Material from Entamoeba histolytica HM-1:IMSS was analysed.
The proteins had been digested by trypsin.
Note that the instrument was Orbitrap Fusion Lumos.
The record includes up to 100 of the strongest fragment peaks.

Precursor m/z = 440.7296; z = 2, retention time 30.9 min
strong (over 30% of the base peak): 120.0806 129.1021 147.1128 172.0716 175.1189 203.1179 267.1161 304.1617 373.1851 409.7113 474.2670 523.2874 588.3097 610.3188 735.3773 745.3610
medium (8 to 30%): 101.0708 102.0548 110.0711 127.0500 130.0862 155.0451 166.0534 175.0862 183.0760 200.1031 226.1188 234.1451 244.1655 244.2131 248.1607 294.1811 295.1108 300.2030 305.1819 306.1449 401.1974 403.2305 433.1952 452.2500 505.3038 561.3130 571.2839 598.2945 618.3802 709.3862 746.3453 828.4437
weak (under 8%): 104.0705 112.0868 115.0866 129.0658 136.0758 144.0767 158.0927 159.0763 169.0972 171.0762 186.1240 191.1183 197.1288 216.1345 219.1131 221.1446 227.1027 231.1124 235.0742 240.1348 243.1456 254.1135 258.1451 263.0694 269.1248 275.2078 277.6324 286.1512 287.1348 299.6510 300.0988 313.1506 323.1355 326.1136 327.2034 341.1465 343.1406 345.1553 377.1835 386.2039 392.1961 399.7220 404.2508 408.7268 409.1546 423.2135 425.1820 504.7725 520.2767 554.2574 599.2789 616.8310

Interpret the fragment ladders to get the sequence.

Charge 2+ and m/z 440.7296 put the neutral mass of the precursor at 879.445 Da.

y series, read from the C-terminus, starting from water plus a proton (19.018):
y1 147.1128: +128.0950 = K
y2 234.1451: +87.0323 = S
y3 305.1819: +71.0368 = A
y4 452.2500: +147.0681 = F
y5 523.2874: +71.0374 = A
y6 610.3188: +87.0314 = S
y7 709.3862: +99.0674 = V
From the end of the y ladder to the whole peptide (MH+): 171.07 = a mass that would fit G + N

Putting the steps together: <gap 171.07>VSAFASK. This is not a full sequence.

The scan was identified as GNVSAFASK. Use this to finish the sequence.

171.07 = GN (calculated 171.064)
Peptide mass: 879.445 Da (calculated).

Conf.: almost certain
Ion assignments:
147.1128,y(1)
234.1451,y(2)
305.1819,y(3)
452.2500,y(4)
523.2874,y(5)
610.3188,y(6)
709.3862,y(7)
172.0716,b(2)
129.1021,y(1)-H2O
130.0862,y(1)-NH3
216.1345,y(2)-H2O
155.0451,b(2)-NH3
254.1135,b(3)-NH3
341.1465,b(4)-NH3
144.0767,a(2)
243.1456,a(3)
240.1348,internal-VSA-H2O
258.1451,internal-VSA
306.1449,internal-SAF
377.1835,internal-SAFA
120.0806,imm. F
Apparently also in the isolation window: M(ox)FNAVER (2+, m/z 441.71): y(1) 175.1189, b(2) 295.1108, y(2) 304.1617, y(3) 403.2305, b(3) 409.1546, y(4) 474.2670, y(5) 588.3097, y(6) 735.3773